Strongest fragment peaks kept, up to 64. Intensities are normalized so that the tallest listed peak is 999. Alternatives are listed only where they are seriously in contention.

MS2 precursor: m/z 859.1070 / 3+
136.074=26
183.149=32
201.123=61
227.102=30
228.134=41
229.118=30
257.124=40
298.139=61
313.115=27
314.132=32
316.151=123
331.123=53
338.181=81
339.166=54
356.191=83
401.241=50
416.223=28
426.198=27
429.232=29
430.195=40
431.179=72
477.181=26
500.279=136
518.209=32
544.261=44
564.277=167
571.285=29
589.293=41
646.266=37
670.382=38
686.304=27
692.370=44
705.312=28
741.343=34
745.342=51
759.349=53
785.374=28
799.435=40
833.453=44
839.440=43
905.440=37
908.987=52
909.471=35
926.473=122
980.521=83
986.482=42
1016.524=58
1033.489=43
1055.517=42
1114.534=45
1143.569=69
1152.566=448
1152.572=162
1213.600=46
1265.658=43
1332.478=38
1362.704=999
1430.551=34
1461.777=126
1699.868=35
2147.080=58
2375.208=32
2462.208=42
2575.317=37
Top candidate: ISDIDSQVQQVPLPESFKPEYR 0.99
Formula: C115H179N29O38 | Monoisotopic mass: 2574.2966 Da | Error: +1.0 ppm | Explained intensity: 75% | Bond coverage: 17 of 21
Interpreted peaks:
- immonium Y, 136.074
- b2+, 201.123
- int(PE), 227.102
- int(QV), 228.134
- int(DI), 229.118
- int(QQ), 257.124
- b3-H2O+, 298.139
- int(DSQ-H2O), 313.115
- int(PES), 314.132
- b3+, 316.151
- int(DSQ), 331.123
- y2+, 338.181
- int(QVQ), 356.191
- a4+, 401.241
- b4+, 429.232
- int(DSQV), 430.195
- int(SDID), 431.179
- b5+, 544.261
- y4+, 564.277
- int(PESFK), 589.293
- y5+, 692.370
- b7-H2O+, 741.343
- b7+, 759.349
- y6+, 839.440
- y15++, 908.987
- y7+, 926.473
- b9+, 986.482
- y17++, 1016.524
- y8+, 1055.517
- b10+, 1114.534
- y9+, 1152.566
- b11+, 1213.600
- y10+, 1265.658
- y11+, 1362.704
- y12+, 1461.777
- y14-H2O+, 1699.868
- y18+, 2147.080
- y20+, 2375.208
- y21+, 2462.208

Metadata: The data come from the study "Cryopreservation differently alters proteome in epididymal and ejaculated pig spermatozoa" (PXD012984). The biological material was derived from Sus scrofa domesticus. Sample conditions: material: spermatozoa. The protease used was trypsin. The peptides were measured on TripleTOF 5600.